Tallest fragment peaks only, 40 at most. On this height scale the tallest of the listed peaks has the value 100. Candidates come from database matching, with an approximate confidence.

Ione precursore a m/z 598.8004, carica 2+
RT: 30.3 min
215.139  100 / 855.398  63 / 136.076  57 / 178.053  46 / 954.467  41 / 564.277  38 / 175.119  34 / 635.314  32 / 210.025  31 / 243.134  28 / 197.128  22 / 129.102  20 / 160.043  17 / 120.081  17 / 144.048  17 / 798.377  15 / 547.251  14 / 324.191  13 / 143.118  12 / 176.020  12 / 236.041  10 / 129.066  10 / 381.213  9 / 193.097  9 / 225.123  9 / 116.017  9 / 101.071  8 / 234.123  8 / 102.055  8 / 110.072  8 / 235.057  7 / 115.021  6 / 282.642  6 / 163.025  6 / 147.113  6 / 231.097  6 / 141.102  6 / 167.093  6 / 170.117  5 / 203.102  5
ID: EIVGYAPYER (confidence 99%)
Precursor mass error: -0.9 ppm; Share of listed intensity explained: 60%; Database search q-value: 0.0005; Measured neutral mass: 1195.586 Da
Fragment assignments:
- 215.139: a2+
- 855.398: y7+
- 136.076: Y immonium
- 954.467: y8+
- 564.277: y4+
- 175.119: y1+
- 635.314: y5+
- 243.134: b2+
- 798.377: y6+
- 547.251: y4-NH3+
- 324.191: b3-H2O+
- 381.213: b4-H2O+
- 225.123: b2-H2O+
- 102.055: a1+

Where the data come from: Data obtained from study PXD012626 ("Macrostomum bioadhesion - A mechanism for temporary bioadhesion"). The sample was sourced from Macrostomum lignano. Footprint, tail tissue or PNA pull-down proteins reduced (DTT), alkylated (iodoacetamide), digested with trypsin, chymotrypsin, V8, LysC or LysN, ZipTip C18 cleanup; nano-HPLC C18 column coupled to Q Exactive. Recorded for this sample: strain: DV1; material: adhesive footprints. The sample was digested using trypsin. The spectra come from Q Exactive, and fragmentation was by HCD.